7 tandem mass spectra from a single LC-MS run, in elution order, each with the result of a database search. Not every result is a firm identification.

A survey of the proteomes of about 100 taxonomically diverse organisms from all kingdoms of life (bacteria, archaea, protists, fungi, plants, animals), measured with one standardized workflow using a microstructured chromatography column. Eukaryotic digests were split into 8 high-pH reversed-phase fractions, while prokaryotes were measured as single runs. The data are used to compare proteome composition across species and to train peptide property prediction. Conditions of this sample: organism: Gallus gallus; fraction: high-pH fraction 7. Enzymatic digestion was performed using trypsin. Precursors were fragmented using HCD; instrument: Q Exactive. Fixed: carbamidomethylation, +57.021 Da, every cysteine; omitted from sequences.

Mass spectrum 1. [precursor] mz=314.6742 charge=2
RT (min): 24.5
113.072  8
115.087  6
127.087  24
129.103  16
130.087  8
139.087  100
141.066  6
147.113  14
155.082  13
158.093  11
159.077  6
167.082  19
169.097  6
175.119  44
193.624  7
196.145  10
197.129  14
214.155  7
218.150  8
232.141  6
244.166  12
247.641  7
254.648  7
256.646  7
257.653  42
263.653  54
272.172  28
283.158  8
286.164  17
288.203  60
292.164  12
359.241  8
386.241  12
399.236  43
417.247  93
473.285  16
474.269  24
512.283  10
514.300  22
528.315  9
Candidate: GPGAQAK, 55%; GGQPAAK, 25%; something else, 20%
Different peptides fit this precursor.
Annotated peaks under the best match:
113.072  8 none
115.087  6 none
127.087  24 a2+
129.103  16 y1-H2O+
130.087  8 y1-NH3+
139.087  100 none
141.066  6 none
147.113  14 y1+
155.082  13 b2+
158.093  11 none
159.077  6 none
167.082  19 none
169.097  6 none
175.119  44 none
193.624  7 none
196.145  10 none
197.129  14 none
214.155  7 none
218.150  8 y2+
232.141  6 none
244.166  12 none
247.641  7 none
254.648  7 none
256.646  7 none
257.653  42 none
263.653  54 none
272.172  28 none
283.158  8 none
286.164  17 y6++
288.203  60 none
292.164  12 none
359.241  8 none
386.241  12 none
399.236  43 y4-H2O+
417.247  93 y4+
473.285  16 none
474.269  24 y5+
512.283  10 none
514.300  22 none
528.315  9 none

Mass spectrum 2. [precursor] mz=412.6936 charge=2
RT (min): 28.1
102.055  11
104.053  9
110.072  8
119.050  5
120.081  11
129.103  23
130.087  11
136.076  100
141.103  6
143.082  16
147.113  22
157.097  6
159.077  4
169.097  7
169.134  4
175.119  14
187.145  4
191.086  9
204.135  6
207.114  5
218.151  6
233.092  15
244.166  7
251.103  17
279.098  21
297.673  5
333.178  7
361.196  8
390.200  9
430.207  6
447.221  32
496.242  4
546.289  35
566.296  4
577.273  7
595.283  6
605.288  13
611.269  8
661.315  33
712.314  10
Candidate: YDVGGGEK, 90%
Annotated peaks:
102.055  11 imm E
104.053  9 none
110.072  8 none
119.050  5 none
120.081  11 none
129.103  23 y1-H2O+
130.087  11 y1-NH3+
136.076  100 imm Y
141.103  6 none
143.082  16 none
147.113  22 y1+
157.097  6 int VG
159.077  4 none
169.097  7 none
169.134  4 none
175.119  14 none
187.145  4 none
191.086  9 none
204.135  6 none
207.114  5 none
218.151  6 none
233.092  15 none
244.166  7 none
251.103  17 a2+
279.098  21 b2+
297.673  5 none
333.178  7 y3+
361.196  8 none
390.200  9 y4+
430.207  6 none
447.221  32 y5+
496.242  4 none
546.289  35 y6+
566.296  4 none
577.273  7 none
595.283  6 none
605.288  13 none
611.269  8 none
661.315  33 y7+
712.314  10 none

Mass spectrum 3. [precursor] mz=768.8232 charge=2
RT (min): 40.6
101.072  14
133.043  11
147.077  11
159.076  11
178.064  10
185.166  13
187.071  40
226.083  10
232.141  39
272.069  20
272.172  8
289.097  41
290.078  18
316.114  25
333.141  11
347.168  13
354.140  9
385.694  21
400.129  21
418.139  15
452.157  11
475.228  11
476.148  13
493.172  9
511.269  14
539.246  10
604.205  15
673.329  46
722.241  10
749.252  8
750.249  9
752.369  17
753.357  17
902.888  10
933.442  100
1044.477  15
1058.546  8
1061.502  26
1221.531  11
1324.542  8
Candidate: GEECQYPPTQDGR, 99%
Annotated peaks:
101.072  14 imm Q
133.043  11 imm C(cam)
147.077  11 none
159.076  11 a2+
178.064  10 none
185.166  13 none
187.071  40 b2+
226.083  10 none
232.141  39 y2+
272.069  20 int EC-H2O
272.172  8 none
289.097  41 int CQ
290.078  18 int EC
316.114  25 b3+
333.141  11 none
347.168  13 y3+
354.140  9 none
385.694  21 y7++
400.129  21 int ECQ-H2O
418.139  15 int ECQ
452.157  11 int CQY
475.228  11 y4+
476.148  13 b4+
493.172  9 none
511.269  14 none
539.246  10 int PPTQD
604.205  15 b5+
673.329  46 y6+
722.241  10 none
749.252  8 b6-H2O+
750.249  9 none
752.369  17 y7-H2O+
753.357  17 y7-NH3+
902.888  10 none
933.442  100 y8+
1044.477  15 y9-NH3+
1058.546  8 none
1061.502  26 y9+
1221.531  11 y10+
1324.542  8 none

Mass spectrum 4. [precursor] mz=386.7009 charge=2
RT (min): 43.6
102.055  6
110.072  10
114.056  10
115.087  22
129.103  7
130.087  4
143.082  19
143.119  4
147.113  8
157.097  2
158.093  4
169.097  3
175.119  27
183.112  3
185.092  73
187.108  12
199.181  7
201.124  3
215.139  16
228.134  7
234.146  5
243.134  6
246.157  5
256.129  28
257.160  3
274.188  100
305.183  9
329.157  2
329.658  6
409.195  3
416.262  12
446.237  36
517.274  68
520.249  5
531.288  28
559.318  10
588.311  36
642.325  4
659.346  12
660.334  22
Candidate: (+42.01)-AAAAGDVR, 95%
Annotated peaks:
102.055  6 none
110.072  10 none
114.056  10 b1+
115.087  22 int AA-CO
129.103  7 none
130.087  4 none
143.082  19 int AA
143.119  4 none
147.113  8 none
157.097  2 a2+
158.093  4 y1-NH3+
169.097  3 none
175.119  27 y1+
183.112  3 none
185.092  73 b2+
187.108  12 none
199.181  7 none
201.124  3 none
215.139  16 none
228.134  7 a3+
234.146  5 none
243.134  6 none
246.157  5 none
256.129  28 b3+
257.160  3 y2-NH3+
274.188  100 y2+
305.183  9 none
329.157  2 none
329.658  6 none
409.195  3 none
416.262  12 none
446.237  36 y4+
517.274  68 y5+
520.249  5 none
531.288  28 none
559.318  10 none
588.311  36 y6+
642.325  4 y7-NH3+
659.346  12 y7+
660.334  22 none

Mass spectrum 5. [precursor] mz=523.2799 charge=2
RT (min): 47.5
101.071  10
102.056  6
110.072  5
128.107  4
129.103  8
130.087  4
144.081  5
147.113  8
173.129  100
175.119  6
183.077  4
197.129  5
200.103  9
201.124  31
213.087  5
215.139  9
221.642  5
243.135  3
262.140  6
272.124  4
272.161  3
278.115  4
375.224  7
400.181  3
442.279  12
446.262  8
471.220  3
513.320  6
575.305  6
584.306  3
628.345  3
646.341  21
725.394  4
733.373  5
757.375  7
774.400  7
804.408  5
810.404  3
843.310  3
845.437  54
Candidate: TVAQAEALDK, 99%
Annotated peaks:
101.071  10 imm Q
102.056  6 imm E
110.072  5 none
128.107  4 none
129.103  8 y1-H2O+
130.087  4 y1-NH3+
144.081  5 none
147.113  8 y1+
173.129  100 a2+
175.119  6 none
183.077  4 none
197.129  5 none
200.103  9 int AQ
201.124  31 b2+
213.087  5 none
215.139  9 none
221.642  5 none
243.135  3 none
262.140  6 y2+
272.124  4 int AEA
272.161  3 b3+
278.115  4 none
375.224  7 y3+
400.181  3 int AQAE
442.279  12 none
446.262  8 y4+
471.220  3 none
513.320  6 none
575.305  6 y5+
584.306  3 none
628.345  3 none
646.341  21 y6+
725.394  4 none
733.373  5 none
757.375  7 y7-NH3+
774.400  7 y7+
804.408  5 none
810.404  3 none
843.310  3 none
845.437  54 y8+

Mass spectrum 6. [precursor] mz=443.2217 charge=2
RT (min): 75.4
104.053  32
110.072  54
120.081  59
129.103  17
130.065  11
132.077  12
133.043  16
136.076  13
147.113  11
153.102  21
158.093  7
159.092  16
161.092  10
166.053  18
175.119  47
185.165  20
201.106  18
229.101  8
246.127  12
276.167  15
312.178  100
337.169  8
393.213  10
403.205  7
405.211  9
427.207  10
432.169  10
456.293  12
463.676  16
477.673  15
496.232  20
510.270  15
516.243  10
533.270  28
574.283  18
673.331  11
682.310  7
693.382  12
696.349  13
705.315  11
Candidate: no confident match

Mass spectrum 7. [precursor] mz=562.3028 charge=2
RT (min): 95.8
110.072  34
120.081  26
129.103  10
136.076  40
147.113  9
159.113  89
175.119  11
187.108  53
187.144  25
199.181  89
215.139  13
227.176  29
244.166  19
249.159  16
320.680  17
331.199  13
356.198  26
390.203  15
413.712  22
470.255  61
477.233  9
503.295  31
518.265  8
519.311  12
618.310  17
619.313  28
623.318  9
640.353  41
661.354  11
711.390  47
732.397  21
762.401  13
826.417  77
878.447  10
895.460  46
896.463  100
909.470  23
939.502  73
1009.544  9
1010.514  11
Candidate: ITFTALSNEK, 90%
Annotated peaks:
110.072  34 none
120.081  26 imm F
129.103  10 y1-H2O+
136.076  40 none
147.113  9 y1+
159.113  89 none
175.119  11 none
187.108  53 none
187.144  25 a2+
199.181  89 none
215.139  13 b2+
227.176  29 none
244.166  19 none
249.159  16 none
320.680  17 none
331.199  13 none
356.198  26 none
390.203  15 y3+
413.712  22 none
470.255  61 none
477.233  9 y4+
503.295  31 none
518.265  8 none
519.311  12 none
618.310  17 none
619.313  28 none
623.318  9 none
640.353  41 none
661.354  11 y6+
711.390  47 none
732.397  21 none
762.401  13 y7+
826.417  77 none
878.447  10 none
895.460  46 none
896.463  100 none
909.470  23 y8+
939.502  73 none
1009.544  9 none
1010.514  11 y9+